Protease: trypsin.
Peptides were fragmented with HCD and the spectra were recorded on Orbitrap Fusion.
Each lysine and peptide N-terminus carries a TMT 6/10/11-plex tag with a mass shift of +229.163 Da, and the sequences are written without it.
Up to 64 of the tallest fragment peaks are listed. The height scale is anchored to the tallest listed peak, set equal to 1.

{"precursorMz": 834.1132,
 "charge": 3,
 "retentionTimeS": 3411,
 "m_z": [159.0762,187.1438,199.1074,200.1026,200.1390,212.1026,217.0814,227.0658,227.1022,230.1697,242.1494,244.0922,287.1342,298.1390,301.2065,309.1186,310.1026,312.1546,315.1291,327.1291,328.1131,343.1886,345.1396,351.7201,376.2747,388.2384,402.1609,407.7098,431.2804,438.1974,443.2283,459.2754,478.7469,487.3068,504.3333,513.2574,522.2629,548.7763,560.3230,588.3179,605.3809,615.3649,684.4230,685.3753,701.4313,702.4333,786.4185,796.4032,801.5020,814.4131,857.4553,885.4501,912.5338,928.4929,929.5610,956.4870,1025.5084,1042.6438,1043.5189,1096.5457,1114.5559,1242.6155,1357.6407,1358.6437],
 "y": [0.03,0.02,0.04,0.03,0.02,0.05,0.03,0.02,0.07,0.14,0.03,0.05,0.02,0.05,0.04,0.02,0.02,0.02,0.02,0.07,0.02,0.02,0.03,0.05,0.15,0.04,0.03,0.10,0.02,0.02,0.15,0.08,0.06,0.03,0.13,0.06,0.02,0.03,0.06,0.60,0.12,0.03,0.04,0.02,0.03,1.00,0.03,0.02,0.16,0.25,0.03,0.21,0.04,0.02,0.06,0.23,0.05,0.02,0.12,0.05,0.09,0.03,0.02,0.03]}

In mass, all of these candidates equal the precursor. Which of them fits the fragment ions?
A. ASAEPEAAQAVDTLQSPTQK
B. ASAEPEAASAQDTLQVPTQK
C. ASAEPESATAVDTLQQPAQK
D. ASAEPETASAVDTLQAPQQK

Option B.

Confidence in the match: near certain
Explained peaks:
mz,ion
159.0762,int. SA
199.1074,int. PT
200.1026,int. AQ
217.0814,int. DT
227.1022,int. EP
230.1697,tag ion
242.1494,int. LQ
244.0922,int. QD
287.1342,int. SAQ
298.1390,int. AEP
301.2065,b1
315.1291,int. AQD
327.1291,int. QDT-18
345.1396,int. QDT
351.7201,y4^2+
376.2747,y1
388.2384,b2
402.1609,int. SAQD
431.2804,a3
459.2754,b3
487.3068,y2-17
504.3333,y2
560.3230,a4
588.3179,b4
605.3809,y3
684.4230,y4-18
685.3753,b5
702.4333,y4
786.4185,a6
796.4032,b6-18
801.5020,y5
814.4131,b6
857.4553,a7
885.4501,b7
912.5338,y6-17
928.4929,a8
929.5610,y6
956.4870,b8
1025.5084,b9-18
1042.6438,y7
1043.5189,b9
1096.5457,b10-18
1114.5559,b10
1242.6155,b11
1357.6407,b12
1358.6437,b12 isotope